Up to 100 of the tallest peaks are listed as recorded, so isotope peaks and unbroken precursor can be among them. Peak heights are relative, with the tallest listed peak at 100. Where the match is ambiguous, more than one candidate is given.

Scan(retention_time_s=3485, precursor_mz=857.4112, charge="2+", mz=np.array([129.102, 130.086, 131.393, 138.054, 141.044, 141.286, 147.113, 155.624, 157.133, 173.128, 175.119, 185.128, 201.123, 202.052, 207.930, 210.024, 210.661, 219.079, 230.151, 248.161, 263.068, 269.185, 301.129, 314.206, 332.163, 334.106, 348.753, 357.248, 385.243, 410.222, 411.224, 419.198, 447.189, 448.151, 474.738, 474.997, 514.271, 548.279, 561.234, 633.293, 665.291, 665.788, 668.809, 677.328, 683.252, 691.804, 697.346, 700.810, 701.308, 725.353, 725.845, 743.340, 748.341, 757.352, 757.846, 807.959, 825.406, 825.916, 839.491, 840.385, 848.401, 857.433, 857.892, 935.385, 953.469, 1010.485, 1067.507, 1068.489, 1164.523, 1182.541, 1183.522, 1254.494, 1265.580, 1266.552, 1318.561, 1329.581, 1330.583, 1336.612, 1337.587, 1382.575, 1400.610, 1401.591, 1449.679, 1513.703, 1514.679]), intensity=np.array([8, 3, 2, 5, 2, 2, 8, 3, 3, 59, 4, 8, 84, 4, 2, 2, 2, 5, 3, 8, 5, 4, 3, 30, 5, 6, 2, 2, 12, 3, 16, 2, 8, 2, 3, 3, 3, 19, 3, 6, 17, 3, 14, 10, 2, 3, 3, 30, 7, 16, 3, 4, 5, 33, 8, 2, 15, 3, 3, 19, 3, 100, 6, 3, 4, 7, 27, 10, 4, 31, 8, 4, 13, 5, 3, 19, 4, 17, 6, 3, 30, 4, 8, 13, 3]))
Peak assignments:
| m/z | ion |
|---|---|
| 201.123 | b2 |
| 173.128 | a2 |
| 757.352 | y13 2+ |
| 1182.541 | y10 |
| 700.810 | y12 2+ |
| 314.206 | b3 |
| 1400.610 | y12 |
| 1067.507 | y9 |
| 1329.581 | y11 |
| 548.279 | y4 |
| 840.385 | y6 |
| 665.291 | y11 2+ |
| 1336.612 | y12-CH4SO |
| 725.353 | y13-CH4SO 2+ |
| 411.224 | y3 |
| 825.406 | parent-CH4SO 2+ |
| 668.809 | y12-CH4SO 2+ |
| 1513.703 | y13 |
| 1265.580 | y11-CH4SO |
| 385.243 | b4 |
| 677.328 | y5 |
| 248.161 | y2 |
| 447.189 | internal IAM[Oxidation]D |
| 129.102 | y1-H2O |
| 185.128 | internal IA |
| 147.113 | y1 |
| 1010.485 | y8 |
| 701.308 | y12 2+ M+1 |
| 633.293 | y11-CH4SO 2+ |
| 334.106 | internal AM[Oxidation]D |
| 748.341 | y13-H2O 2+ |
| 332.163 | internal IAM[Oxidation] |
| 263.068 | internal M[Oxidation]D |
| 219.079 | internal AM[Oxidation] |
| 1330.583 | y11 M+1 |
| 1164.523 | y10-H2O |
| 743.340 | b8-H2O |
| 953.469 | y7 |
| 301.129 | internal HY |
| 848.401 | parent-H2O 2+ |
| 665.788 | y11 2+ M+1 |
| 514.271 | b5-H2O |
| 157.133 | internal IA-CO |
| 230.151 | y2-H2O |
| 691.804 | y12-H2O 2+ |
| 130.086 | y1-NH3 |
| 697.346 | b8-CH4SO |
| 357.248 | a4 |
Assignment: TVIAM[Oxidation]DGGLYEHYTK (secure, 99%)
Elemental formula: C76H116N18O25S
Precursor mass error: -0.1 ppm
Bond coverage: 13 of 14
Precursor neutral mass: 1712.808 Da
Residues whose order the peaks leave open: T1-V2

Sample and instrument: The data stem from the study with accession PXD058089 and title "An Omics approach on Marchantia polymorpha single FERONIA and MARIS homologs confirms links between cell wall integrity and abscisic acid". The analysed material came from Marchantia polymorpha. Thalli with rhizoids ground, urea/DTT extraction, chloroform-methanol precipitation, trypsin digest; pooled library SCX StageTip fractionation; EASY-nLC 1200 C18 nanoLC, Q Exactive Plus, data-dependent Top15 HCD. The enzyme used for digestion was trypsin. The measurements used Q Exactive Plus as the mass spectrometer and HCD for fragmentation.